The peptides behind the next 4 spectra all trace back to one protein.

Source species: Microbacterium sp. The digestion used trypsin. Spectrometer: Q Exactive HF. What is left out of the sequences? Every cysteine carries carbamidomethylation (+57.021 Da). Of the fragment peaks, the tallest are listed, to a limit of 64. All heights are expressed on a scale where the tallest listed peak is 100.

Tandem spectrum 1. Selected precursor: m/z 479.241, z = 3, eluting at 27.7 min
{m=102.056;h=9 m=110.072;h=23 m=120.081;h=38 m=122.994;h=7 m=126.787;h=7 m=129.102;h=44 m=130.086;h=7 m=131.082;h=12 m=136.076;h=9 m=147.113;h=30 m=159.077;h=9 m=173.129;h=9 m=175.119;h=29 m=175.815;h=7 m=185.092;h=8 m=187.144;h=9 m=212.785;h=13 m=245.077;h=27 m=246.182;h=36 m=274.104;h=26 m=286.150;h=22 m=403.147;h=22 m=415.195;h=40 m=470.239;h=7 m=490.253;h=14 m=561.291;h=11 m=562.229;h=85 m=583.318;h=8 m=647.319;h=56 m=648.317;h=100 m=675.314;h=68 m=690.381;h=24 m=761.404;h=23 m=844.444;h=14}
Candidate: REEM(ox)LLSADEVK (0.99)
Annotation: E immonium 102.056, y1-18 129.102, y1-17 130.086, internal SA-28 131.082, y1 147.113, internal SA 159.077, internal DE 245.077, y2 246.182, internal SAD 274.104, b2 286.150, internal SADE 403.147, b3 415.195, y4 490.253, y5 561.291, b4 562.229, a5 647.319, y6 648.317, b5 675.314, y7 761.404

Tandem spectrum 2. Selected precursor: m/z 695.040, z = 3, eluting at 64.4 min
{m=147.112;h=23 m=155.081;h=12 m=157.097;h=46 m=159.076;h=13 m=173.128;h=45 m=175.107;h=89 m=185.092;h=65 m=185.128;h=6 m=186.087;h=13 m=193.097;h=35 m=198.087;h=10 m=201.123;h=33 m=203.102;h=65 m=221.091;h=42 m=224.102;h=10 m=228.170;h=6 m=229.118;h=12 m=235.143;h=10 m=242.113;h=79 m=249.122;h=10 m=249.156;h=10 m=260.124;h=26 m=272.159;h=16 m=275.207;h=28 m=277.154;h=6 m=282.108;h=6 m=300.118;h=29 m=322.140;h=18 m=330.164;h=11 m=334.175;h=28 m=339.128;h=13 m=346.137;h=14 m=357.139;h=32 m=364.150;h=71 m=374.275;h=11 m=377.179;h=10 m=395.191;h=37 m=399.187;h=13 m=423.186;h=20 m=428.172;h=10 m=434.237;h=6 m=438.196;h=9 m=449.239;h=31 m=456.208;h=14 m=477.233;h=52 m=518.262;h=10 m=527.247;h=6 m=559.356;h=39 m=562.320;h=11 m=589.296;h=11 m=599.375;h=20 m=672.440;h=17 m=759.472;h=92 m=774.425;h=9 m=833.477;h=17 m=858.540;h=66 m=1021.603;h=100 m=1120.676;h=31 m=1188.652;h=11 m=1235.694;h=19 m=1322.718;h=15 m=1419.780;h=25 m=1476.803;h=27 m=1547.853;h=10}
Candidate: TTGYLAGPSDVYVSLGQVKK (0.99)
Annotation: y1 147.112, internal GP 155.081, internal TG 159.076, internal SL-28 173.128, a2 175.107, b2-18 185.092, internal LA 185.128, internal GQ 186.087, internal GY-28 193.097, internal SL 201.123, b2 203.102, internal GY 221.091, internal VK 228.170, b3-18 242.113, b3 260.124, y2 275.207, internal YL 277.154, internal PSD-18 282.108, internal PSD 300.118, internal TGY 322.140, internal GYL 334.175, internal GPSD 357.139, y3 374.275, a4 395.191, internal PSDV 399.187, b4 423.186, internal VYVS 449.239, internal DVYV 477.233, b5-18 518.262, y5 559.356, b6-18 589.296, y6 672.440, y7 759.472, y15^2+ 774.425, y8 858.540, y9 1021.603, y10 1120.676, y11 1235.694, y12 1322.718, y13 1419.780, y14 1476.803, y15 1547.853

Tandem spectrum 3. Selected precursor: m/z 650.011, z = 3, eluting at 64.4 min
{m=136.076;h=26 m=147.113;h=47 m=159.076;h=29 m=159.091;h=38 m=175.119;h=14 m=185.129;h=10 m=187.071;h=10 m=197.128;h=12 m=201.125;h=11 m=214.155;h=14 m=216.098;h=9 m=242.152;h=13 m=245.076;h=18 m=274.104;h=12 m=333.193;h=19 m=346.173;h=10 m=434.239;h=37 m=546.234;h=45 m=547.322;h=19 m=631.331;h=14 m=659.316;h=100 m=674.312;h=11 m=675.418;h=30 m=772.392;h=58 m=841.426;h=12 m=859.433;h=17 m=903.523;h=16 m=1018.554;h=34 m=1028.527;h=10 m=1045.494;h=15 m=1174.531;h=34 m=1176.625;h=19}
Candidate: REEMLLSADEVKITWK (0.99)
Annotation: y1 147.113, internal SA 159.076, W immonium 159.091, internal AD 187.071, internal LS 201.125, internal DE 245.076, internal SAD 274.104, y2 333.193, y3 434.239, b4 546.234, y4 547.322, b5 659.316, y5 675.418, b6 772.392, b7-18 841.426, b7 859.433, y7 903.523, y8 1018.554, b9 1045.494, b10 1174.531, y10 1176.625

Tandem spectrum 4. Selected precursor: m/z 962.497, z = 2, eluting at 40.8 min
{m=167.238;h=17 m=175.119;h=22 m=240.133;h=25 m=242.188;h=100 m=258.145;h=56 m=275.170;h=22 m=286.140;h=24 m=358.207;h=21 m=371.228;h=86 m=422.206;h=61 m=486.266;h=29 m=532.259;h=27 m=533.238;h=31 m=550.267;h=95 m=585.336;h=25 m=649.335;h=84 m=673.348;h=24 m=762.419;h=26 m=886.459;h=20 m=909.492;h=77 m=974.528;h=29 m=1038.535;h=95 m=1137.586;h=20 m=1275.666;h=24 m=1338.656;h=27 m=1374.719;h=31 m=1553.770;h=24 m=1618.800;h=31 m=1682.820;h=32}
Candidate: LKETNSNVEFLVQM(ox)QK (0.99)
Annotation: b2 242.188, y2-17 258.145, y2 275.170, y3-64 358.207, b3 371.228, y3 422.206, y4-64 486.266, y4-18 532.259, y4-17 533.238, y4 550.267, y5-64 585.336, y5 649.335, b6 673.348, y6 762.419, b8 886.459, y7 909.492, y8-64 974.528, y8 1038.535, y9 1137.586, b11 1275.666, y11 1338.656, b12 1374.719, y13 1553.770, y14-64 1618.800, y14 1682.820

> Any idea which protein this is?
Transcription termination factor Rho (rho, A0A4Y4B8I8, Microbacterium maritypicum).

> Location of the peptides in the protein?
TTGYLAGPSDVYVSLGQVKK (268-287), REEMLLSADEVK (568-579), REEMLLSADEVKITWK (568-583), LKETNSNVEFLVQMQK (604-619).

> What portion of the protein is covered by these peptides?
52 out of 636 residues (8%).